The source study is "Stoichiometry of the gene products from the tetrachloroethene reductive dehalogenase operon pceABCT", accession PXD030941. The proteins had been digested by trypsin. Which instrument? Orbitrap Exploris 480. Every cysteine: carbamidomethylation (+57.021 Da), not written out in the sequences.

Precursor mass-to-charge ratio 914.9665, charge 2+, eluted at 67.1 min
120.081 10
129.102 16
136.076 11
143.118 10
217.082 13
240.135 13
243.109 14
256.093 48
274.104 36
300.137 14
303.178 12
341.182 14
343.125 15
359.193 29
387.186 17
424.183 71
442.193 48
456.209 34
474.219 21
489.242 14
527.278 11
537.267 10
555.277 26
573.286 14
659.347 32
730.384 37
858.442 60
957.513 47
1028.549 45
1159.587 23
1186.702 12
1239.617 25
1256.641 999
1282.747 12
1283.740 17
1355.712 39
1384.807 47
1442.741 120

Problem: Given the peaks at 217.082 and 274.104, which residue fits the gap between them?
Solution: The peaks are 57.022 apart, matching glycine (G) with residue mass 57.021.

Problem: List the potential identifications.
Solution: DTGISVPMAVQAGLGEAGR, 0.99

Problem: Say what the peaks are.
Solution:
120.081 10 unknown
129.102 16 unknown
136.076 11 unknown
143.118 10 unknown
217.082 13 b2
240.135 13 unknown
243.109 14 unknown
256.093 48 b3-H2O
274.104 36 b3
300.137 14 int(PMA)
303.178 12 y3
341.182 14 unknown
343.125 15 unknown
359.193 29 a4
387.186 17 b4
424.183 71 unknown
442.193 48 unknown
456.209 34 b5-H2O
474.219 21 b5
489.242 14 y5
527.278 11 unknown
537.267 10 unknown
555.277 26 b6-H2O
573.286 14 b6
659.347 32 y7
730.384 37 y8
858.442 60 y9
957.513 47 y10
1028.549 45 y11
1159.587 23 y12
1186.702 12 unknown
1239.617 25 y13-NH3
1256.641 999 y13
1282.747 12 unknown
1283.740 17 unknown
1355.712 39 y14
1384.807 47 unknown
1442.741 120 y15